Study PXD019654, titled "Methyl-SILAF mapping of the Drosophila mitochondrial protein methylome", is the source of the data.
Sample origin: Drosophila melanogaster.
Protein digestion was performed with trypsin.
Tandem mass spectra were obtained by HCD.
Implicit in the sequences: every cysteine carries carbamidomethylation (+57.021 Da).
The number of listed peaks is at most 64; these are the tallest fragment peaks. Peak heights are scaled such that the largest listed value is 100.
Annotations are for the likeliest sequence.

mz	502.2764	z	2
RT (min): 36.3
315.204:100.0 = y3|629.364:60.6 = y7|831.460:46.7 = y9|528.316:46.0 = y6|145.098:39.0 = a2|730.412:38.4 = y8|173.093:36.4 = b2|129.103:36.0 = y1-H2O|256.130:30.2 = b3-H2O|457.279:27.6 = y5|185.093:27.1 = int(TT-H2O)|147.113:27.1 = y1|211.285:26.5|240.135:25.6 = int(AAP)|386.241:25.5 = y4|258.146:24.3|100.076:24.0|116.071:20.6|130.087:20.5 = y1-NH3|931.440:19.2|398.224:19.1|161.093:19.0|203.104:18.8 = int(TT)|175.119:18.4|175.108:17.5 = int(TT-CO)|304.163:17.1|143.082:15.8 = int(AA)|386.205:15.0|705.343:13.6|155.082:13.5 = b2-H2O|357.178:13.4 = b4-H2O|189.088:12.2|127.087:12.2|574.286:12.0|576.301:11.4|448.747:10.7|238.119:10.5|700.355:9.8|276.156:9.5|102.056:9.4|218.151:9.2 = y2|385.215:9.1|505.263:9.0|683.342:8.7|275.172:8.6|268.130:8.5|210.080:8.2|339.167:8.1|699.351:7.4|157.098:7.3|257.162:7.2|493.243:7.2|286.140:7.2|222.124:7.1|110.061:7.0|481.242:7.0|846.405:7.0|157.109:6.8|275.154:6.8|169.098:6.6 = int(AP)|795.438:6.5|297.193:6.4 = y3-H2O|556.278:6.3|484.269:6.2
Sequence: ATTTTAAAPAK
Estimated confidence: high, 99%
PTMs: none | Formula: C42H74N12O16 | Calculated monoisotopic mass: 1002.5346 Da | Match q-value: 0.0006 | Protein match: Single-stranded DNA-binding protein, mitochondrial (mtSSB, P54622) | Cleavage: one end was not made by the enzyme